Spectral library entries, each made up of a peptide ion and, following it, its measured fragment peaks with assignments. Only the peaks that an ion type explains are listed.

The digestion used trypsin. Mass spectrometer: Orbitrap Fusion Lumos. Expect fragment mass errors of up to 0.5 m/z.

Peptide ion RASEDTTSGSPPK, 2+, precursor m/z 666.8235
147.15 79 [y1]
226.28 117 [y2-H2O]
244.19 368 [y2]
323.22 60 [y3-H2O]
341.27 1000 [y3]
428.33 45 [y4]
444.20 171 [b4]
559.14 108 [b5]
744.45 102 [b7-NH3]
761.36 40 [b7]
975.35 42 [b10-NH3]
992.43 66 [b10]
Assignment confidence: 0.99

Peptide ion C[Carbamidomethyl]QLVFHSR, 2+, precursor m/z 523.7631
133.00 121 [a1]
175.20 162 [y1]
272.09 201 [b2-NH3]
289.10 541 [b2]
374.26 93 [a3]
384.19 102 [b3-H2O]
399.16 218 [y3]
402.16 324 [b3]
528.26 97 [y4-H2O]
546.21 1000 [y4]
645.31 669 [y5]
758.45 752 [y6]
759.32 150 [y6 13C]
768.36 85 [b6-NH3]
Assignment confidence: 0.99

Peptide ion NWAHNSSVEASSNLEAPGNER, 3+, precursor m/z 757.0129
159.13 83 [imm. W]
175.02 91 [y1]
286.78 109 [y5++]
372.19 85 [b3]
475.17 124 [y4]
509.23 113 [b4]
513.24 116 [b9++]
549.12 81 [b10++]
572.29 1000 [y5]
573.24 125 [y5 13C]
623.34 75 [b5]
643.27 837 [y6]
644.20 85 [y6 13C]
710.19 115 [b6]
749.21 124 [b14++]
754.35 137 [y7-H2O]
772.33 989 [y7]
779.23 148 [b7-H2O]
797.33 71 [b7]
878.29 107 [b8-H2O]
885.34 195 [y8]
896.29 189 [b8]
Assignment confidence: 0.99

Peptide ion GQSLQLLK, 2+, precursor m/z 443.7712
129.10 743 [y1-H2O]
147.15 542 [y1]
169.09 648 [b2-NH3]
186.13 427 [b2]
242.16 290 [y2-H2O]
255.13 81 [b3-H2O]
256.15 97 [b3-NH3]
260.24 451 [y2]
273.11 162 [b3]
351.43 83 [y6++]
373.36 432 [y3]
406.31 129 [y7-H2O++]
484.43 272 [y4-NH3]
501.35 200 [y4]
614.33 145 [y5]
683.59 70 [y6-H2O]
701.38 1000 [y6]
812.45 183 [y7-NH3]
Assignment confidence: 0.99

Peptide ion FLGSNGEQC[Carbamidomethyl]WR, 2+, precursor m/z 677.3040
157.13 72 [y1-H2O]
175.17 192 [y1]
233.22 1000 [a2]
261.09 486 [b2]
318.21 80 [b3]
361.12 141 [y2]
475.34 103 [y7++]
521.20 187 [y3]
649.19 322 [y4]
778.21 195 [y5]
835.23 566 [y6]
949.48 162 [y7]
Assignment confidence: 0.99